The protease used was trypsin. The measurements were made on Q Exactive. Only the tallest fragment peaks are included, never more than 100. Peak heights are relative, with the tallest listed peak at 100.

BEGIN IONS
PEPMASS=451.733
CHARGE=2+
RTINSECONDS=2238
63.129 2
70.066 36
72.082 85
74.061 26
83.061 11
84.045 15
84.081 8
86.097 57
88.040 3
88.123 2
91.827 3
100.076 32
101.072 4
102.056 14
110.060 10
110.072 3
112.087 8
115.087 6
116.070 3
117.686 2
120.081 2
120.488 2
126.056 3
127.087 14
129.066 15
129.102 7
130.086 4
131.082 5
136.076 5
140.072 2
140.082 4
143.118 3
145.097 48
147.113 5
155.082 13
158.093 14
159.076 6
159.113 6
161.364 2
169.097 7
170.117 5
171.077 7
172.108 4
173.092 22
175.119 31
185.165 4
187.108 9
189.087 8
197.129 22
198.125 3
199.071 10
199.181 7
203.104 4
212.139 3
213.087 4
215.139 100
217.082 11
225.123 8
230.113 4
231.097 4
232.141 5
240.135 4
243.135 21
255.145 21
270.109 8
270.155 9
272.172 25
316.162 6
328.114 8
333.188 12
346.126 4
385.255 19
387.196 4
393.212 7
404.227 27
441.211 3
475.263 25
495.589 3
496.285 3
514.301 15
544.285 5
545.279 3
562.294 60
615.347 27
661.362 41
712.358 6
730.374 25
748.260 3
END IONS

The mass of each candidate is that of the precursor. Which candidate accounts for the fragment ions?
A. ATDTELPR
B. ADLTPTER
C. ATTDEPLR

It's A: ATDTELPR. How many b and y ions does each candidate match? 7 for A, 1 for B and 5 for C.

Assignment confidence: high, 99%
Peak annotations: Imm-P 70.066 | Imm-T 74.061 | Imm-E-18 84.045 | Imm-L/I 86.097 | Imm-D 88.040 | Imm-E 102.056 | Imm-R-17 112.087 | a2 145.097 | b2-18 155.082 | y1-17 158.093 | b2 173.092 | y1 175.119 | y2-17 255.145 | b3-18 270.109 | y2 272.172 | DTE-18 internal 328.114 | DTE internal 346.126 | y3 385.255 | y4-18 496.285 | y4 514.301 | y5 615.347 | y6-18 712.358 | y6 730.374
Looks chimeric with: EIVSAATGR (2+), giving y2 232.141 | b2 243.135 | y3 333.188 | y4 404.227 | y5 475.263 | y6 562.294 | y7 661.362